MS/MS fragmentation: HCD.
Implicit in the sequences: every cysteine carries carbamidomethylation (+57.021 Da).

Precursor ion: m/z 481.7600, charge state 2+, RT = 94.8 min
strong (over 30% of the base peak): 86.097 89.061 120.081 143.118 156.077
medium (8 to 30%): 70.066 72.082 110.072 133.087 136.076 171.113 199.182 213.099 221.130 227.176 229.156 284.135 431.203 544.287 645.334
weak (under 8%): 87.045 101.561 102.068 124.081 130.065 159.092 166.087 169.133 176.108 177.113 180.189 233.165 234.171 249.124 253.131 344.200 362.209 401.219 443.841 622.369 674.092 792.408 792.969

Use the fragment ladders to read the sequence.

A neutral mass of 961.505 Da follows from the precursor at m/z 481.7600 with charge 2+.

For the y series, read from the C-terminus and start from water plus a proton (19.018):
y1 156.077: +137.059 = H
y2 213.099: +57.022 = G
y3 284.135: +71.036 = A
y4 431.203: +147.068 = F
y5 544.287: +113.084 = L/I
y6 645.334: +101.047 = T
y7 792.408: +147.074 = F
Interval from the last y ion to the full peptide (MH+): 170.10 = a gap consistent with A + V, or G + L/I

The steps fix (170.10 Da)FTLFAGH, where a mass stands for residues that they leave open. L = Leu or Ile.

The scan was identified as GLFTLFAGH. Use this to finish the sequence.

- GL: calculated 170.106, observed 170.10
Calculated mass 961.502 Da; observed 961.505 Da.

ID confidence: near certain, 99%
What each peak is: 86.097 -> imm(L/I) | 110.072 -> imm(H) | 120.081 -> imm(F) | 143.118 -> a2 | 156.077 -> y1 | 171.113 -> b2 | 213.099 -> y2 | 221.130 -> internal-FT-CO | 249.124 -> internal-FT | 284.135 -> y3 | 344.200 -> internal-LFT-H2O | 362.209 -> internal-LFT | 401.219 -> b4-H2O | 431.203 -> y4 | 544.287 -> y5 | 645.334 -> y6 | 792.408 -> y7